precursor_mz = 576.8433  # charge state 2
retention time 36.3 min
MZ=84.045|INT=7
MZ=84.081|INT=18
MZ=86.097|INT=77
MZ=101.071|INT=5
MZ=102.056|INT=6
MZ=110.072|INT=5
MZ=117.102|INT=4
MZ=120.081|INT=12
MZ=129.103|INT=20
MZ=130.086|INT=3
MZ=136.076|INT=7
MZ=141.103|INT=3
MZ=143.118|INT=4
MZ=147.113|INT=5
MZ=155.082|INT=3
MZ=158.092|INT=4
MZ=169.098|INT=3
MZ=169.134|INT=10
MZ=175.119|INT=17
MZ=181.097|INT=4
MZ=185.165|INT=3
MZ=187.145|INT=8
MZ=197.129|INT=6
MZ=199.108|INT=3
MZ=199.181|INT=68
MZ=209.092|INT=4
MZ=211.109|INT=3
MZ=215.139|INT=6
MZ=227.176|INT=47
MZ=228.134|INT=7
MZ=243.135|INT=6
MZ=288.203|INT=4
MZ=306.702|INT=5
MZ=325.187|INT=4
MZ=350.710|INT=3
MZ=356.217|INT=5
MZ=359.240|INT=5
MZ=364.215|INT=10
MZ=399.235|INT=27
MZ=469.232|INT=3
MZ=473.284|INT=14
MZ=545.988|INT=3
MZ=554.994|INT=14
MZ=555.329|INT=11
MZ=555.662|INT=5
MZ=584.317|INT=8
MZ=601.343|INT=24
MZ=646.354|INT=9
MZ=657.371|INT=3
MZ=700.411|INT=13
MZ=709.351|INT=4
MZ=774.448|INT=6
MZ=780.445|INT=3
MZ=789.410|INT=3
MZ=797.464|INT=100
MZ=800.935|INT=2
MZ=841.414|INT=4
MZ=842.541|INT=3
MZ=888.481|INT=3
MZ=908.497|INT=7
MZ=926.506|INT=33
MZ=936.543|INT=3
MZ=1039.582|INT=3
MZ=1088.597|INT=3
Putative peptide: LLEPVQNALR
Reliability: near certain
Alternatives: none
Modifications: none; Calculated monoisotopic mass: 1151.6663 Da; Mass error: +5.0 ppm; Intensity explained: 71%; Cleavages seen: 9 of 9; Order not fixed by the main ion series: none
Fragment matches:
MZ=84.045|INT=7 [Imm-E-H2O]
MZ=84.081|INT=18 [n/a]
MZ=86.097|INT=77 [Imm-L/I]
MZ=101.071|INT=5 [Imm-Q]
MZ=102.056|INT=6 [Imm-E]
MZ=110.072|INT=5 [n/a]
MZ=117.102|INT=4 [n/a]
MZ=120.081|INT=12 [n/a]
MZ=129.103|INT=20 [n/a]
MZ=130.086|INT=3 [n/a]
MZ=136.076|INT=7 [n/a]
MZ=141.103|INT=3 [n/a]
MZ=143.118|INT=4 [n/a]
MZ=147.113|INT=5 [n/a]
MZ=155.082|INT=3 [n/a]
MZ=158.092|INT=4 [y1-NH3]
MZ=169.098|INT=3 [n/a]
MZ=169.134|INT=10 [int PV-CO]
MZ=175.119|INT=17 [y1]
MZ=181.097|INT=4 [n/a]
MZ=185.165|INT=3 [n/a]
MZ=187.145|INT=8 [n/a]
MZ=197.129|INT=6 [int PV]
MZ=199.108|INT=3 [n/a]
MZ=199.181|INT=68 [a2]
MZ=209.092|INT=4 [n/a]
MZ=211.109|INT=3 [n/a]
MZ=215.139|INT=6 [int LE-CO]
MZ=227.176|INT=47 [b2]
MZ=228.134|INT=7 [int VQ]
MZ=243.135|INT=6 [int LE]
MZ=288.203|INT=4 [y2]
MZ=306.702|INT=5 [n/a]
MZ=325.187|INT=4 [int PVQ]
MZ=350.710|INT=3 [y6(2+)]
MZ=356.217|INT=5 [b3]
MZ=359.240|INT=5 [y3]
MZ=364.215|INT=10 [n/a]
MZ=399.235|INT=27 [y7(2+)]
MZ=469.232|INT=3 [n/a]
MZ=473.284|INT=14 [y4]
MZ=545.988|INT=3 [n/a]
MZ=554.994|INT=14 [n/a]
MZ=555.329|INT=11 [n/a]
MZ=555.662|INT=5 [n/a]
MZ=584.317|INT=8 [y5-NH3]
MZ=601.343|INT=24 [y5]
MZ=646.354|INT=9 [n/a]
MZ=657.371|INT=3 [n/a]
MZ=700.411|INT=13 [y6]
MZ=709.351|INT=4 [n/a]
MZ=774.448|INT=6 [n/a]
MZ=780.445|INT=3 [n/a]
MZ=789.410|INT=3 [n/a]
MZ=797.464|INT=100 [y7]
MZ=800.935|INT=2 [n/a]
MZ=841.414|INT=4 [n/a]
MZ=842.541|INT=3 [n/a]
MZ=888.481|INT=3 [n/a]
MZ=908.497|INT=7 [y8-H2O]
MZ=926.506|INT=33 [y8]
MZ=936.543|INT=3 [n/a]
MZ=1039.582|INT=3 [y9]
MZ=1088.597|INT=3 [n/a]

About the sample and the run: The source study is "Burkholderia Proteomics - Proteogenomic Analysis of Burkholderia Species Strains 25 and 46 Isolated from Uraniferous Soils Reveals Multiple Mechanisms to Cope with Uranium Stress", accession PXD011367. Material from Burkholderia sp. H5.7(2011) was analysed. Sample details: strain: SRS-46; genome: SAMN08567954; material: cells; treatment: uranyl nitrate; dose: 1000 µM uranium; time: 1 day; medium: 4 M medium with 0.04% yeast extract. Digestion was done with trypsin. The spectra were recorded on Q Exactive.